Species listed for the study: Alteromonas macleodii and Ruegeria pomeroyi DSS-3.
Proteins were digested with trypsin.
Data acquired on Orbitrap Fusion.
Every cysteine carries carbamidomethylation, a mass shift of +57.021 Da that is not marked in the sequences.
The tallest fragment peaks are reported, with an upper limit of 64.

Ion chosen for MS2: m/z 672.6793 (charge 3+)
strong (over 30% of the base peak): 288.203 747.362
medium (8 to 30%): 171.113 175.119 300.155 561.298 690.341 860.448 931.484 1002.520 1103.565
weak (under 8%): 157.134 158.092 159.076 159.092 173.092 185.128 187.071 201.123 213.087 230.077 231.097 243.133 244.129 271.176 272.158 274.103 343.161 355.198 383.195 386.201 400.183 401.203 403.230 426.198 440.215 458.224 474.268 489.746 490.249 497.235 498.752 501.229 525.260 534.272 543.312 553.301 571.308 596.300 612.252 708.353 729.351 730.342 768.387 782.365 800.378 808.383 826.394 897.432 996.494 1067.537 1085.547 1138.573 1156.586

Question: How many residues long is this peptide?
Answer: Peptide length = 20 residues.

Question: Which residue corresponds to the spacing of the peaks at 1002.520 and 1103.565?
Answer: Taking the difference yields 101.045, in agreement with threonine (T), residue mass 101.048.

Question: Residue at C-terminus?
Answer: It is arginine (R).

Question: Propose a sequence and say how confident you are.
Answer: GLETGINDLTAALGESADLR (confidence 99%)

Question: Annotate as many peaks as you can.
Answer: internal AL-CO (157.134) | y1-NH3+ (158.092) | internal TG (159.076) | b2+ (171.113) | internal TA (173.092) | y1+ (175.119) | internal AL (185.128) | internal GE (187.071) | internal ET-H2O (213.087) | internal ND (230.077) | internal ET (231.097) | internal LE (243.133) | internal TAA (244.129) | y2-NH3+ (271.176) | a3+ (272.158) | internal GES (274.103) | y2+ (288.203) | b3+ (300.155) | internal IND (343.161) | b4-H2O+ (383.195) | y3-NH3+ (386.201) | internal GIND (400.183) | b4+ (401.203) | y3+ (403.230) | b5-H2O+ (440.215) | b5+ (458.224) | y4+ (474.268) | a6+ (543.312) | b6-H2O+ (553.301) | y5+ (561.298) | b6+ (571.308) | y6+ (690.341) | y7-H2O+ (729.351) | y7-NH3+ (730.342) | y7+ (747.362) | b8-H2O+ (782.365) | b8+ (800.378) | y8+ (860.448) | y9+ (931.484) | b10-H2O+ (996.494) | y10+ (1002.520) | b11-H2O+ (1067.537) | b11+ (1085.547) | y11+ (1103.565) | b12-H2O+ (1138.573) | b12+ (1156.586)

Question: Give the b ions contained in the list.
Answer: b2, b3, b4, b5, b6, b8, b11 and b12.

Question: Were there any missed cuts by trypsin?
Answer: There are none.

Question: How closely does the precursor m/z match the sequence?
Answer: Calc. m/z 672.6796, error -0.5 ppm.